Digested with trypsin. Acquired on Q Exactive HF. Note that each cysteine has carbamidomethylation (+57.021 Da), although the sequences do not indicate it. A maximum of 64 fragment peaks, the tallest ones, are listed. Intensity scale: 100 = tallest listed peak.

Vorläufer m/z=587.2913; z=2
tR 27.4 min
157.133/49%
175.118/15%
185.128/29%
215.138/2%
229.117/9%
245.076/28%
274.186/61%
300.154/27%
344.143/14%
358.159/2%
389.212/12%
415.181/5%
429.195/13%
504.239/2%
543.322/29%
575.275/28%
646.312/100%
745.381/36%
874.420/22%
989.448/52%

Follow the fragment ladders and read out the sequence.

At charge 2+, a precursor m/z of 587.2913 gives a neutral mass of 1172.568 Da.

The y-ion series, read from the C-terminus, with a start of 19.018 (water plus a proton):
y1 175.118: +156.100 = R
y2 274.186: +99.068 = V
y3 389.212: +115.026 = D
y4 504.239: +115.027 = D
y5 575.275: +71.036 = A
y6 646.312: +71.037 = A
y7 745.381: +99.069 = V
y8 874.420: +129.039 = E
y9 989.448: +115.028 = possibly D
Gap between the last y ion and the whole peptide (MH+): 184.13 = tentatively A + L/I, order unknown

b series, N-terminal residue first, counted from a proton (1.007):
b2 185.128: +184.121 = tentatively A + L/I, order unknown
b3 300.154: +115.026 = possibly D
b4 429.195: +129.041 = E

So far the sequence reads (184.121 Da)(115.026 Da)EVAADDVR, with masses in place of the unread parts.

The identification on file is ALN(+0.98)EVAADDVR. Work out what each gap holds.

184.121 Da is AL, whose residues add up to 184.121.
115.026 Da is N(+0.98), whose residues add up to 115.027.
Total: 1172.567 Da calculated, 1172.568 Da from the precursor.

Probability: 99%
Labelled peaks: a2 (157.133) | y1 (175.118) | b2 (185.128) | int. LN(+0.98) (229.117) | int. N(+0.98)E (245.076) | y2 (274.186) | b3 (300.154) | int. N(+0.98)EV (344.143) | int. LN(+0.98)E (358.159) | y3 (389.212) | int. N(+0.98)EVA (415.181) | b4 (429.195) | y4 (504.239) | y5 (575.275) | y6 (646.312) | y7 (745.381) | y8 (874.420) | y9 (989.448)